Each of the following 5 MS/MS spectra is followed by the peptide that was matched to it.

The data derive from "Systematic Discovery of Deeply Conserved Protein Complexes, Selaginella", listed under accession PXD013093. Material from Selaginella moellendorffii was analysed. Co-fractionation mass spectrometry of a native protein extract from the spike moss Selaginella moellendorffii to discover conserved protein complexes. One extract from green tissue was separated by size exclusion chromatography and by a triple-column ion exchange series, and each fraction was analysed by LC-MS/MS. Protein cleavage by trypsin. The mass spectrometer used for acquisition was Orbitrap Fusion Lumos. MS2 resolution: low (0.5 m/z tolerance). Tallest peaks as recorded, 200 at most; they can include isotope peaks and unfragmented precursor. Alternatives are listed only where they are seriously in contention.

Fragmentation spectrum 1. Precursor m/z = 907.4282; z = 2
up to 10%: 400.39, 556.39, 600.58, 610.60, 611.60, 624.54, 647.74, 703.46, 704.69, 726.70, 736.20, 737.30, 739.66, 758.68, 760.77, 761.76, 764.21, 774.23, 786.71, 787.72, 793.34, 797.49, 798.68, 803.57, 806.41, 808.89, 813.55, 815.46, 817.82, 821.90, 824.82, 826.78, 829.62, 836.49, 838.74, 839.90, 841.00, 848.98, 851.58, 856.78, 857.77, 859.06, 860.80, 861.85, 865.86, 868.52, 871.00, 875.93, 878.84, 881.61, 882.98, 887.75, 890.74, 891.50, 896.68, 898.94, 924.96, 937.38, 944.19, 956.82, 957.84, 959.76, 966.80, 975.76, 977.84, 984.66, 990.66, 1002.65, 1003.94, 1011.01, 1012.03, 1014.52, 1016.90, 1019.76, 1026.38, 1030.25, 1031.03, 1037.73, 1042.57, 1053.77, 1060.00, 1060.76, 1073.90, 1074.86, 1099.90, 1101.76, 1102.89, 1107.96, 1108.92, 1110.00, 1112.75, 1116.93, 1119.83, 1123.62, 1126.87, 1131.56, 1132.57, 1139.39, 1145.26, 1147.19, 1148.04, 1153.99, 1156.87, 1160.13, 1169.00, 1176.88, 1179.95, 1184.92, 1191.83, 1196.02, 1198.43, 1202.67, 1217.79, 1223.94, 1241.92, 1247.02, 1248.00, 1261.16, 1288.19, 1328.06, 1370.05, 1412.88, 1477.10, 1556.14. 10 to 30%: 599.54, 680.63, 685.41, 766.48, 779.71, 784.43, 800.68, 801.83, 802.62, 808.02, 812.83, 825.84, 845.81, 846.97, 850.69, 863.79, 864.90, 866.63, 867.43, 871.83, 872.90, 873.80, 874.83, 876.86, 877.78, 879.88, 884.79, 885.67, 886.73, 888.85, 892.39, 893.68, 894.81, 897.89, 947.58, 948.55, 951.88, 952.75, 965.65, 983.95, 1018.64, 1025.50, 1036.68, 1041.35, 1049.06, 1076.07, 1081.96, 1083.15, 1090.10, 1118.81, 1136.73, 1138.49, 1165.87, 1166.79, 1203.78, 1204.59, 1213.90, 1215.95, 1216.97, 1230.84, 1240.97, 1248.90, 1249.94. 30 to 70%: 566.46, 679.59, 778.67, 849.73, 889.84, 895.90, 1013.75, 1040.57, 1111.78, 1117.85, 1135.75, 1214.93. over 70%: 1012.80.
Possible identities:
- EEADEEVYAVLDLYR	confident
PTMs: none
Elemental formula: C80H120N18O30
Monoisotopic mass: 1812.8418 Da
Identified fragments: 556.39 = b5-H2O, 566.46 = y4, 679.59 = y5, 680.63 = y5 iso1, 703.46 = b6, 778.67 = y6, 779.71 = y6 iso1, 802.62 = b7, 803.57 = b7 iso1, 849.73 = y7, 850.69 = y7 iso1, 947.58 = b8-H2O, 948.55 = b8-H2O iso1, 965.65 = b8, 966.80 = b8 iso1, 1012.80 = y8, 1013.75 = y8 iso1, 1018.64 = b9-H2O, 1019.76 = b9-H2O iso1, 1036.68 = b9, 1037.73 = b9 iso1, 1111.78 = y9, 1112.75 = y9 iso1, 1135.75 = b10, 1136.73 = b10 iso1, 1240.97 = y10, 1241.92 = y10 iso1

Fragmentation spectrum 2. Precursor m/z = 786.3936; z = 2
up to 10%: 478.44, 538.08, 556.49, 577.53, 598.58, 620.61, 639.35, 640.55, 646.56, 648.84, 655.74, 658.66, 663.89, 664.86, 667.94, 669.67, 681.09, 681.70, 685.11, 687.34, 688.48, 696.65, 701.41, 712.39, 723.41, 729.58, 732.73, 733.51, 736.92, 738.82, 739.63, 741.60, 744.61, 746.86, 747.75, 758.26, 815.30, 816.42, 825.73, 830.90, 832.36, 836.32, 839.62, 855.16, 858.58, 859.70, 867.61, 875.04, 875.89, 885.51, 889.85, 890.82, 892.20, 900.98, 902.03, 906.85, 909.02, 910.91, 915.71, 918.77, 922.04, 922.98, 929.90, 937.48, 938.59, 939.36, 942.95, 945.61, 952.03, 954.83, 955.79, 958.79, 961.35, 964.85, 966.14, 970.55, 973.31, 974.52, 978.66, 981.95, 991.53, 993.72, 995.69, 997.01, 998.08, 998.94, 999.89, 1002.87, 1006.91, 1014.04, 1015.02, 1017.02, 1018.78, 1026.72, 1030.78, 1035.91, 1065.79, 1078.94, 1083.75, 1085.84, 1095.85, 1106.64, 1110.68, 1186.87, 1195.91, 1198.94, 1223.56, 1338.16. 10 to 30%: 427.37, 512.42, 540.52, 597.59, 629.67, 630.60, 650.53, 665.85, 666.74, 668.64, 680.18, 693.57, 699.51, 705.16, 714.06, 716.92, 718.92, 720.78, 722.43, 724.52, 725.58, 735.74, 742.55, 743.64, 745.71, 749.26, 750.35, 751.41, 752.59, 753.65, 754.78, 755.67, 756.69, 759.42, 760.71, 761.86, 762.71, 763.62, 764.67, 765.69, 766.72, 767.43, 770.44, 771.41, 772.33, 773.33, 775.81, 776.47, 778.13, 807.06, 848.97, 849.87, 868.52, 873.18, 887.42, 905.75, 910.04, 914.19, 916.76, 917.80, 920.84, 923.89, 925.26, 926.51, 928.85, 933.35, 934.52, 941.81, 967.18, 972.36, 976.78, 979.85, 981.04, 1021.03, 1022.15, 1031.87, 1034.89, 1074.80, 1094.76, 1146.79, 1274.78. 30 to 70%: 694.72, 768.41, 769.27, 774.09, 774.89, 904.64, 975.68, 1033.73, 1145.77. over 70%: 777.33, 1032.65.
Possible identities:
- ALLELGADPDVEDSK	confident
PTMs: none
Elemental formula: C67H110N16O27
Monoisotopic mass: 1570.7726 Da
Identified fragments: 427.37 = b4, 478.44 = y4, 540.52 = b5, 577.53 = y5, 597.59 = b6, 668.64 = b7, 669.67 = b7 iso1, 694.72 = y13++, 777.33 = precursor-H2O++, 904.64 = y8, 905.75 = y8 iso1, 975.68 = y9, 976.78 = y9 iso1, 995.69 = b10, 1032.65 = y10, 1033.73 = y10 iso1, 1094.76 = b11, 1095.85 = b11 iso1, 1145.77 = y11, 1146.79 = y11 iso1, 1274.78 = y12

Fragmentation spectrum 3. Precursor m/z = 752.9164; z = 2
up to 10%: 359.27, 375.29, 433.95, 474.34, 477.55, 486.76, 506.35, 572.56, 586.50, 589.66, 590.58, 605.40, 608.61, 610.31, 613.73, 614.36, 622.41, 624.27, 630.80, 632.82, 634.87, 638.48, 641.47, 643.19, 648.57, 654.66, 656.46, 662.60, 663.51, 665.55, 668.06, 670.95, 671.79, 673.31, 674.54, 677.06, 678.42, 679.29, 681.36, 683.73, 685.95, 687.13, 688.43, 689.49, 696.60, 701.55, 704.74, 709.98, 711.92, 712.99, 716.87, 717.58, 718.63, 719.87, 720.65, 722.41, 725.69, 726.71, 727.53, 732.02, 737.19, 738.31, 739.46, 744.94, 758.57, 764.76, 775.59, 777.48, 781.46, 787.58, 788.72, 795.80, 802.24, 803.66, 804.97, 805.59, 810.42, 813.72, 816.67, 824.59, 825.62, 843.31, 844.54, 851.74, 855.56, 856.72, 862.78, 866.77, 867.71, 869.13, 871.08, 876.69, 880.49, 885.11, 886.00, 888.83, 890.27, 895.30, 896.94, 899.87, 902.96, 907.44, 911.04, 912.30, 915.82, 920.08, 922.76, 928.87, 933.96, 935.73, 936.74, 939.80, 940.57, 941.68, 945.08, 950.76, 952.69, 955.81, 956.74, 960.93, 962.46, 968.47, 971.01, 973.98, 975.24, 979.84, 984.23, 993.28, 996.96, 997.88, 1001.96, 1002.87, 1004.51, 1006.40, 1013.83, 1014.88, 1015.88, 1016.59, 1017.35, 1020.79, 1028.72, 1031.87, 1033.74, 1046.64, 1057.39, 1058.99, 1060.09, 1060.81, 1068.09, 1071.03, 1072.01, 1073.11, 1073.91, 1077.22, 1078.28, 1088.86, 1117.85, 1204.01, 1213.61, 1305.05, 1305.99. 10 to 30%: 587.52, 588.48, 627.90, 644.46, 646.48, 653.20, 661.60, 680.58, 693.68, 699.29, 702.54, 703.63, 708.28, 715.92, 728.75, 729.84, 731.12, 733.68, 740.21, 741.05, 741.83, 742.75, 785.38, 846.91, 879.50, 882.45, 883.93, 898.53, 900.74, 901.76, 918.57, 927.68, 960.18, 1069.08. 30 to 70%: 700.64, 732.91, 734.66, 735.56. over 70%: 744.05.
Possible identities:
- SLTSDTSIILDALR	confident
PTMs: none
Elemental formula: C64H113N17O24
Monoisotopic mass: 1503.8144 Da
Identified fragments: 359.27 = y3, 474.34 = y4, 587.52 = y5, 605.40 = b6, 653.20 = y12++, 700.64 = y6, 701.55 = y6 iso1, 744.05 = precursor-H2O++, 787.58 = b8-H2O, 788.72 = b8-H2O iso1, 805.59 = b8, 813.72 = y7, 900.74 = y8, 918.57 = b9

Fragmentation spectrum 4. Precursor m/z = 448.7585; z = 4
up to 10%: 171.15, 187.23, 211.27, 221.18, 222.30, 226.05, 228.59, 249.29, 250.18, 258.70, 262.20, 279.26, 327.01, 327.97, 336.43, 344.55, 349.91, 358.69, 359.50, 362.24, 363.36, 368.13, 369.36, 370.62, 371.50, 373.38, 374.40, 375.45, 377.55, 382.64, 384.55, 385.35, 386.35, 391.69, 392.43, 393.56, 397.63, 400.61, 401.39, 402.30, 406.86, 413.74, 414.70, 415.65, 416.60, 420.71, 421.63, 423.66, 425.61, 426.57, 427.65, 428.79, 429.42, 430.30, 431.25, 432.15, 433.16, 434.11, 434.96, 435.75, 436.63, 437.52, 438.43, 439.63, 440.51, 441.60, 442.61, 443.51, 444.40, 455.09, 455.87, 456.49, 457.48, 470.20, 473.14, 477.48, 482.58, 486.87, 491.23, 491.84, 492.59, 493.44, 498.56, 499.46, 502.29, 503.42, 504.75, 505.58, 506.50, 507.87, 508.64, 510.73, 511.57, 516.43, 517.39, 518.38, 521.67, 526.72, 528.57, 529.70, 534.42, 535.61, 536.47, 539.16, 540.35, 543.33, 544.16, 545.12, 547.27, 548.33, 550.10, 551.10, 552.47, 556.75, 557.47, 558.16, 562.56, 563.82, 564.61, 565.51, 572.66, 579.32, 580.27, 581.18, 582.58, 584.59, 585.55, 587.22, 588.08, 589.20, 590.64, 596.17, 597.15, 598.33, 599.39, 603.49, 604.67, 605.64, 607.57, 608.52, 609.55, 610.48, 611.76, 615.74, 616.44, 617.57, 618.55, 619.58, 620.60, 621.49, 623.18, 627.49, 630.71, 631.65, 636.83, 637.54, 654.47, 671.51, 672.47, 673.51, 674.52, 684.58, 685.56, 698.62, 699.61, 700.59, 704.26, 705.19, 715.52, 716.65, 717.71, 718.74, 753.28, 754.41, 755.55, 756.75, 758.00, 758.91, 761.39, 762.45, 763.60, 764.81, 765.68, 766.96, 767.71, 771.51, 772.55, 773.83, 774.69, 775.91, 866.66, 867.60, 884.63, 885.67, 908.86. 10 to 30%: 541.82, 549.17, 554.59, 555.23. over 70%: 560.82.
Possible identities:
- IGTNFHDVPINKPIVK	probable
PTMs: none
Elemental formula: C83H134N22O22
Monoisotopic mass: 1791.0043 Da
Identified fragments: 504.75 = y9++, 554.59 = y15-H2O+++

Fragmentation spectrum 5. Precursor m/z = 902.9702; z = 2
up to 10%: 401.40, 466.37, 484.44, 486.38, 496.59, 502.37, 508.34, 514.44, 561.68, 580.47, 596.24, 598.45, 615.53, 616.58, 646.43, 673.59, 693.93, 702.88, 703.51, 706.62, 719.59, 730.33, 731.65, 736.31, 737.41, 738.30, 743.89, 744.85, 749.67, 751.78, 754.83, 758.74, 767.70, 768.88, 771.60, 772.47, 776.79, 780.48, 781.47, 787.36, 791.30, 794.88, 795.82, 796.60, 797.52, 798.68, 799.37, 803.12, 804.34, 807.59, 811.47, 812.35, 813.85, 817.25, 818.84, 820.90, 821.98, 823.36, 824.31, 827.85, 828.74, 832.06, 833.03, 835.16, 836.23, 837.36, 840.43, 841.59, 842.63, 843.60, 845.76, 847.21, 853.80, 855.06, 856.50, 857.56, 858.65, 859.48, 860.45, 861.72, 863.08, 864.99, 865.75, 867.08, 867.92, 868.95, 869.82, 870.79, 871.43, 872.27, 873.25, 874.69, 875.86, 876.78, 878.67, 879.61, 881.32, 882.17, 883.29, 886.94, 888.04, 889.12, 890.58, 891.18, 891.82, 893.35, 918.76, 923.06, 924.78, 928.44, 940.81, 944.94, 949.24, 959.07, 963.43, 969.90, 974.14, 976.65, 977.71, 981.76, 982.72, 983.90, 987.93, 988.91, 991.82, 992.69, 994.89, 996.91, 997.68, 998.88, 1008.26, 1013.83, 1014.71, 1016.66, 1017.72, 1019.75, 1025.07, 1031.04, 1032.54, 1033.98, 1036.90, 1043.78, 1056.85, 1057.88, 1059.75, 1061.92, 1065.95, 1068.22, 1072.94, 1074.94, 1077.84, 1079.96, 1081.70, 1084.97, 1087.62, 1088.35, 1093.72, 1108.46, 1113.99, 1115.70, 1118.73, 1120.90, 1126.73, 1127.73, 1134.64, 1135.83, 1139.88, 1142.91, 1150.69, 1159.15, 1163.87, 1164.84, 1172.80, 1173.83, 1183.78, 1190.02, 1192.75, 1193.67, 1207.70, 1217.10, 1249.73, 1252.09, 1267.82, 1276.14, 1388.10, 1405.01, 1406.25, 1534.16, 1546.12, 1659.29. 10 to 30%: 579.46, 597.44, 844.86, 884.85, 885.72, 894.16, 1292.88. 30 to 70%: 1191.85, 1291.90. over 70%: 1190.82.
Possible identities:
- ASIELTPTNFDEQVLK	confident
PTMs: none
Elemental formula: C80H129N19O28
Monoisotopic mass: 1803.9254 Da
Identified fragments: 514.44 = b5, 597.44 = b6-H2O, 598.45 = b6-H2O iso1, 615.53 = b6, 616.58 = y5, 731.65 = y6, 878.67 = y7, 879.61 = y7 iso1, 894.16 = precursor-H2O++, 992.69 = y8, 1093.72 = y9, 1190.82 = y10, 1191.85 = y10 iso1, 1291.90 = y11, 1292.88 = y11 iso1